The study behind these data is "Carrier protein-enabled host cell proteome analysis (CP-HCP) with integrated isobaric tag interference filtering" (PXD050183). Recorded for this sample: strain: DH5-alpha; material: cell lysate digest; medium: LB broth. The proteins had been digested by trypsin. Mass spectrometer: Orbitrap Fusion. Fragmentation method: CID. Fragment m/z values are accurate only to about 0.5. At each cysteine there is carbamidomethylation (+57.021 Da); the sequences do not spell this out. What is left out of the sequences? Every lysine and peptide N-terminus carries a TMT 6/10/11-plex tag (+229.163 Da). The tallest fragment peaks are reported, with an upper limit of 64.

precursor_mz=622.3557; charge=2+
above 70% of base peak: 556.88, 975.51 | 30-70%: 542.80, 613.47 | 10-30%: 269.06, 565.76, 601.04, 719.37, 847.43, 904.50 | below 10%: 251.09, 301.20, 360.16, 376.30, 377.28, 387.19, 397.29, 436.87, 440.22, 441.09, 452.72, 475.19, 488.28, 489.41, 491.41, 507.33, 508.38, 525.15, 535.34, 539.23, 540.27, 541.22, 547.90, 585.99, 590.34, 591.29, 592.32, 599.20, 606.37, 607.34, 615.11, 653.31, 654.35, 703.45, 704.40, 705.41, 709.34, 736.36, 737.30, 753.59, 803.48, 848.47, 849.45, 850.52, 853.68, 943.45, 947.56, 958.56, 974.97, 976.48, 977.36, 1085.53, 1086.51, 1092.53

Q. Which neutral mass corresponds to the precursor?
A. Applying (m/z − 1.00728) × 2 yields 1242.697 Da.

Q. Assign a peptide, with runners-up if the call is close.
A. ASFALQGAHL
Conf.: 99%

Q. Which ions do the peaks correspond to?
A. [(975.51, "b8"), (556.88, "b9++"), (613.47, "precursor-H2O++"), (269.06, "y2"), (847.43, "b6"), (904.50, "b7"), (719.37, "b5"), (606.37, "b4"), (976.48, "b8 13C"), (397.29, "y4"), (251.09, "y2-H2O"), (947.56, "a8"), (848.47, "b6 13C"), (535.34, "b3"), (607.34, "b4 13C"), (943.45, "y9"), (360.16, "a2"), (301.20, "b1")]

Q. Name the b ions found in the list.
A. b1, b3, b4, b5, b6, b7, b8 and b9.

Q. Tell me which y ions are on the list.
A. y2, y4 and y9.

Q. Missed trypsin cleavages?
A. None present.